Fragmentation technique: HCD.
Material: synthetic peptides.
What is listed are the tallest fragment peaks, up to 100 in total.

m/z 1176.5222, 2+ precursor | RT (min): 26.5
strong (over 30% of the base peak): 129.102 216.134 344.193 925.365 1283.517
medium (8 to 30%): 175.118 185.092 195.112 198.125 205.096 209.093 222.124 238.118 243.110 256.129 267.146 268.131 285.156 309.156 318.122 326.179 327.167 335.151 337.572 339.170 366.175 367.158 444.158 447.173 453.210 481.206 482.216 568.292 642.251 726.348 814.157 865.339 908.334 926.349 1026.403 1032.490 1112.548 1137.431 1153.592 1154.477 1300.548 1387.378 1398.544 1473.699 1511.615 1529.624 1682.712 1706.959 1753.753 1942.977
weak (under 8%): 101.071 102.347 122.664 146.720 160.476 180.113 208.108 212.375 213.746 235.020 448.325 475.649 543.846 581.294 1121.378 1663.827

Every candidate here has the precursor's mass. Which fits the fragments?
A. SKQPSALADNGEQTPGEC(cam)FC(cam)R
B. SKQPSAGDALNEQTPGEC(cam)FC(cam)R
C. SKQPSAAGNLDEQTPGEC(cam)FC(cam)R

C; SKQPSAAGNLDEQTPGEC(cam)FC(cam)R. Ion types: b and y; matched: 11 for A, 11 for B and 14 for C.

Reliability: almost certain
Ions assigned:
imm. Q 101.071
y1 175.118
internal-PS 185.092
b2-H2O 198.125
b2 216.134
internal-PSA-H2O 238.118
internal-AGN 243.110
internal-PSA 256.129
internal-GNL 285.156
y2-NH3 318.122
b3-H2O 326.179
b3-NH3 327.167
y2 335.151
b3 344.193
internal-PGEC(cam) 444.158
y3 482.216
b6-H2O 581.294
y4 642.251
y7-NH3 908.334
y7 925.365
y8 1026.403
y9-NH3 1137.431
y9 1154.477
y10 1283.517
y11 1398.544
y12 1511.615
y14 1682.712
y15 1753.753